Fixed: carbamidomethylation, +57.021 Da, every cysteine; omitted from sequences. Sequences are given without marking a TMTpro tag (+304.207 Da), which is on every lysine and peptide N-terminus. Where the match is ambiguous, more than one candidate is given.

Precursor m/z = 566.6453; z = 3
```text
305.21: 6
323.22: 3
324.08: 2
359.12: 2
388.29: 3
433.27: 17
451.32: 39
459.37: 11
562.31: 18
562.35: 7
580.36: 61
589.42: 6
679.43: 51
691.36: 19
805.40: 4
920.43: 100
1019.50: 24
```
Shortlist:
1. QEENDVVEK 0.99
Modified residues: only the fixed ones | Calculated mass: 1696.9129 Da | Error: +0.7 ppm | Share of listed intensity explained: 93% | Cleavages seen: 8 of 8 | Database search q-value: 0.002 | Protein match: Sorting nexin-8 (SNX8, Q9Y5X2) | Residues: 308-316 | Residues the ladder does not order: none
Peak annotations: 451.32 y1, 580.36 y2, 679.43 y3, 433.27 b1, 562.31 b2, 691.36 b3, 805.40 b4, 920.43 b5, 1019.50 b6, 562.35 y2-H2O, 359.12 internal END, 305.21 intact tag

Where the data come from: The analysed material came from Homo sapiens. Sample details: run type: fraction series; extract: whole proteome (no phospho-enrichment); tmt channels: vehicle (DMSO) or ALK inhibitor (AL1), monoculture or coculture with fibroblasts, 4 replicates each; fraction: 03. Digestion was done with trypsin. The spectra were recorded on Q Exactive.